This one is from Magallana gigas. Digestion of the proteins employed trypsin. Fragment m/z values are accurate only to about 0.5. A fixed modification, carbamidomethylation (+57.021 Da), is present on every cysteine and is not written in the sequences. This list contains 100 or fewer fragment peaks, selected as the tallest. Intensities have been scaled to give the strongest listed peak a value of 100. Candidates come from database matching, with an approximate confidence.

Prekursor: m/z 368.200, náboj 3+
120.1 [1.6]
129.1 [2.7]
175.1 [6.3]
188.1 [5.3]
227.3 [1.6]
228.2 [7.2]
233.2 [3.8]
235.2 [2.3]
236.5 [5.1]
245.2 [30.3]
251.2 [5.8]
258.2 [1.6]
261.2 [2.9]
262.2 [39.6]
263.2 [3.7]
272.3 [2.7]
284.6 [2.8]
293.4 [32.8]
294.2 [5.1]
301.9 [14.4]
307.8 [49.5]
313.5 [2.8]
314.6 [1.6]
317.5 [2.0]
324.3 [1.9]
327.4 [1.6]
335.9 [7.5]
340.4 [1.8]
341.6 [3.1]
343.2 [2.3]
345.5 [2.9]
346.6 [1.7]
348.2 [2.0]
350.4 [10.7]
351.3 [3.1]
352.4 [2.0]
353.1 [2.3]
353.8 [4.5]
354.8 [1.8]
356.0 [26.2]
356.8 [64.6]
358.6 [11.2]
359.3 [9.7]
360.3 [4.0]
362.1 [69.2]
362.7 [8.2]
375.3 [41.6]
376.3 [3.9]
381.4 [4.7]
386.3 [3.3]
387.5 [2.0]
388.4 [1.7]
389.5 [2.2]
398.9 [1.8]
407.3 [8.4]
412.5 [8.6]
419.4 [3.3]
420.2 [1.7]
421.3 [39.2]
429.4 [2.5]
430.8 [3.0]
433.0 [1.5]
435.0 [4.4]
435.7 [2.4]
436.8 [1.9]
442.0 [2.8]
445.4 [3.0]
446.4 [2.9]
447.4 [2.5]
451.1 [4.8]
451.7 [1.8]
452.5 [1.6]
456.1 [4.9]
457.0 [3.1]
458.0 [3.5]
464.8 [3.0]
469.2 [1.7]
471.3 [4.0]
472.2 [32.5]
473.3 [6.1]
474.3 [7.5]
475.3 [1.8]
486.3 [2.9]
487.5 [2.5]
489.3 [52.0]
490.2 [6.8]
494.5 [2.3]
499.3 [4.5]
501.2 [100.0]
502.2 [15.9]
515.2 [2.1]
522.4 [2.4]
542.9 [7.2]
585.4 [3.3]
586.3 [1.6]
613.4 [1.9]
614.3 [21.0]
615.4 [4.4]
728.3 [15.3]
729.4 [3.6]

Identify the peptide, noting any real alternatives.
KADADINLSR
How sure: 99%

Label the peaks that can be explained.
* 501.2 = b5
* 489.3 = y4
* 307.8 = b6++
* 375.3 = y3
* 262.2 = y2
* 421.3 = b8++
* 472.2 = y4-NH3
* 356.0 = b7-H2O++
* 614.3 = b6
* 502.2 = b5 13C
* 728.3 = b7
* 301.9 = y5++
* 350.4 = y6-H2O++
* 412.5 = b8-H2O++
* 490.2 = y4 13C
* 175.1 = y1
* 473.3 = y4-NH3 13C
* 615.4 = b6 13C
* 376.3 = y3 13C
* 729.4 = b7 13C

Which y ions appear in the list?
y1, y2, y3, y4 and y5.